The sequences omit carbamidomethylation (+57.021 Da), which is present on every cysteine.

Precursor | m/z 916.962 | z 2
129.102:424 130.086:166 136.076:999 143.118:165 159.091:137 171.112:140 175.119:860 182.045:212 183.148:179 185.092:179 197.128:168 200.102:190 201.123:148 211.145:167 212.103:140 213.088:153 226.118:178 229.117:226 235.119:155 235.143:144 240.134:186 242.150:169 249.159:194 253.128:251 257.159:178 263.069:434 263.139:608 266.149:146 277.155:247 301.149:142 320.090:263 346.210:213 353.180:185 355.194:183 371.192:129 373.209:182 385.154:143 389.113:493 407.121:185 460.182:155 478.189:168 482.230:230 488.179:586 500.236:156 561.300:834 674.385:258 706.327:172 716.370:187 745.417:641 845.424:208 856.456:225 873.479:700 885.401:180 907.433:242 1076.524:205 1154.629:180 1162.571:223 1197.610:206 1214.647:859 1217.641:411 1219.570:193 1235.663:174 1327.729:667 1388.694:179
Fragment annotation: 129.102 = y1-H2O | 130.086 = y1-NH3 | 242.150 = internal ALG | 257.159 = y2-H2O | 263.069 = b2 | 320.090 = b3 | 346.210 = y3 | 389.113 = b4-H2O | 407.121 = b4 | 488.179 = b5-H2O | 561.300 = y6 | 674.385 = y7 | 745.417 = y8 | 856.456 = y9-NH3 | 873.479 = y9 | 1197.610 = y12-NH3 | 1214.647 = y12 | 1327.729 = y13
Match: DM[+15.9949]GSVLNNIQALGSAAQK, probability 99%
Chemical formula: C75H129N23O28S; Theoretical neutral mass: 1831.9098 Da; Matched intensity: 42%; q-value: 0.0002; Source protein: Calponin-homology (CH) domain-containing protein (PANT1444_LOCUS6584, A0A7S0EBS0); Organism: Phaeocystis antarctica; Observed mass: 1831.909 Da; Order taken from the database: D1-M2, N7-I9, G13-A15, A16-K18

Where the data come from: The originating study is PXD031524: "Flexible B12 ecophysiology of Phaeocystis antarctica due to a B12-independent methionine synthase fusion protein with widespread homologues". Sample from Phaeocystis antarctica. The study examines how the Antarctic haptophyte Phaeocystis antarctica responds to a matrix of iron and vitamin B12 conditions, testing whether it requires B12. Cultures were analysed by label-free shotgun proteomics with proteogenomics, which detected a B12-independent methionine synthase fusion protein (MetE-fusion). The protein sample was treated with trypsin for digestion. Recorded on Q Exactive.